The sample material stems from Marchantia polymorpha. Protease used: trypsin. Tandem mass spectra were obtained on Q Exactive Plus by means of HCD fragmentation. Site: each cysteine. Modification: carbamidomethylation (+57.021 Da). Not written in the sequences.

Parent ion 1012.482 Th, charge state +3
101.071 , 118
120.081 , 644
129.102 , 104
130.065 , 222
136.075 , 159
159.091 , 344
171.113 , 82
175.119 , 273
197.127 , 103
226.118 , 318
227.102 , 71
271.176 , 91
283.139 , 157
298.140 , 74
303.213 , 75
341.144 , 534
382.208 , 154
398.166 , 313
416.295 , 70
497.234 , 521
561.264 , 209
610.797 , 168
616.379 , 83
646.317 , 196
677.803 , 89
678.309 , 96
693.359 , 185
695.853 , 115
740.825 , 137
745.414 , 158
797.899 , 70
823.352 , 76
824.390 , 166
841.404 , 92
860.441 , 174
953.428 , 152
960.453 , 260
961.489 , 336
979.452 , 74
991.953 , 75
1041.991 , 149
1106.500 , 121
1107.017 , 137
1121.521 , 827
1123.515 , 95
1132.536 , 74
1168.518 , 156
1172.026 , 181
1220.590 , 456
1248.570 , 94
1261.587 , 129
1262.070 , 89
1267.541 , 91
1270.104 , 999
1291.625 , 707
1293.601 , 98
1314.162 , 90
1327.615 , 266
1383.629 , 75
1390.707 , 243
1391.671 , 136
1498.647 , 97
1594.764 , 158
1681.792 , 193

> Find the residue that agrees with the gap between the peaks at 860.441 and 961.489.
The interval measures 101.048 and matches threonine (T), residue mass 101.048.

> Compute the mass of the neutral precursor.
3034.424 Da, i.e. (m/z − 1.00728) × 3.

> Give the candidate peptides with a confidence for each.
VGPQDPVMETNWSGFVAVCTDEAEIKR
Chance of being right: 99%
Alternatives: -

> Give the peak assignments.
101.071: immonium Q
120.081: immonium F
129.102: a2+
159.091: immonium W
171.113: int. VA
175.119: y1+
197.127: int. PV
226.118: int. PQ
283.139: int. GPQ
303.213: y2+
341.144: int. PQD
382.208: b4+
398.166: int. GPQD
416.295: y3+
497.234: b5+
561.264: y9++
610.797: y10++
616.379: y5+
646.317: y11++
693.359: b7+
695.853: y12++
745.414: y6+
797.899: y14++
824.390: b8+
841.404: y15++
860.441: y7+
953.428: b9+
961.489: y8+
979.452: y26+++
1041.991: y18++
1106.500: y19++
1121.521: y9+
1168.518: b11+
1172.026: y20++
1220.590: y10+
1261.587: y22-NH3++
1270.104: y22++
1291.625: y11+
1327.615: y23++
1390.707: y12+
1391.671: y24++
1498.647: b14+
1594.764: y14+
1681.792: y15+